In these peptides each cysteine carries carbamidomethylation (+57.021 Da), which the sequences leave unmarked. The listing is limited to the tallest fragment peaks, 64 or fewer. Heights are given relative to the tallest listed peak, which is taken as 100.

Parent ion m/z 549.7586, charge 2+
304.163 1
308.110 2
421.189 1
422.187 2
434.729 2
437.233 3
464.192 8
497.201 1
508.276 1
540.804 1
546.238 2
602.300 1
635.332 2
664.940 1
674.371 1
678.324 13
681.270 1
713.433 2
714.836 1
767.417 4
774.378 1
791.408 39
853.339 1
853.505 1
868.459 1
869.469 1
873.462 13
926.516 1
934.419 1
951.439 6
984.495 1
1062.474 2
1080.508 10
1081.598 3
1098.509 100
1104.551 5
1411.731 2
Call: FCLK[+86.0368]CER (0.90)
Calculated mass: 1097.4998 Da | Mass error: +2.6 ppm | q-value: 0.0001
Assigned peaks:
304.163,y2
308.110,b2
421.189,b3
464.192,y3
635.332,b4
678.324,y4
774.378,y5-17
791.408,y5
934.419,y6-17
951.439,y6
1098.509,parent

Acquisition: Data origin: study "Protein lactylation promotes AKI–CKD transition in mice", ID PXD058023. Taxon: Mus musculus. Conditions of this sample: material: kidney. Enzyme used for proteolysis: trypsin. What were the spectra measured on? timsTOF Pro. Fragment m/z values are singly charged equivalents where a charge could be assigned, and as recorded otherwise.